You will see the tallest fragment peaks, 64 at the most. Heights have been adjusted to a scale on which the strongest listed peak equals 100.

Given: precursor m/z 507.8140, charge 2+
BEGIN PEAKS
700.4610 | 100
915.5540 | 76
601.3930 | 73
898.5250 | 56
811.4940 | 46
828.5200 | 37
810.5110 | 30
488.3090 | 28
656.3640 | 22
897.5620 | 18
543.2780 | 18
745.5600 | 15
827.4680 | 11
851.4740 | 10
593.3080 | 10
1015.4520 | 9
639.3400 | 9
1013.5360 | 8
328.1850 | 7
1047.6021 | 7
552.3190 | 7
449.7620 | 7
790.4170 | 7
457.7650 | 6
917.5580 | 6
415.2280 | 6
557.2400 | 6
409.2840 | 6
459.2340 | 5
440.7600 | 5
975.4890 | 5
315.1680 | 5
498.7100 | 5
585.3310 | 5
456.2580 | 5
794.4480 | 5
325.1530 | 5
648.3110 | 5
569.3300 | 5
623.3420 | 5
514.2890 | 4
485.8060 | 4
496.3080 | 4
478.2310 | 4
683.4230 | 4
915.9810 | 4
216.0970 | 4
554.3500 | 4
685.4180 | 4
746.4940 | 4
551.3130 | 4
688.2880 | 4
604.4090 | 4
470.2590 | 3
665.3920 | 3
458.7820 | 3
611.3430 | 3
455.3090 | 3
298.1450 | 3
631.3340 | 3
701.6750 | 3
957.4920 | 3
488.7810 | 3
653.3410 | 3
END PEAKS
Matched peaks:
* 488.3090 = y4
* 601.3930 = y5 +L
* 700.4610 = y6 +V
* 828.5200 = y7 +Q
* 915.5540 = y8 +S
* 315.1680 = b3 +VSQ
* 810.5110 = y7-H2O
* 811.4940 = y7-NH3
* 898.5250 = y8-NH3
* 449.7620 = y8-NH3(2+)
* 216.0970 = int. SQ
* 328.1850 = int. VLD
Call: VSQVLDIIK
ID confidence: high, 99%
PTMs: none
Molecular formula: C46H83N11O14
Monoisotopic mass: 1013.6121 Da
Precursor error: +1.3 ppm
Matched intensity: 59%
Backbone bonds with an ion: 5 of 8
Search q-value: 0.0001
Observed mass: 1013.613 Da
Order not shown by the fragments: D6-K9

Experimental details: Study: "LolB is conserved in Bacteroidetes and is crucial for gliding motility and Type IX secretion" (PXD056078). The sample was taken from Flavobacterium johnsoniae. The enzyme used for digestion was trypsin. Data acquired on timsTOF Pro.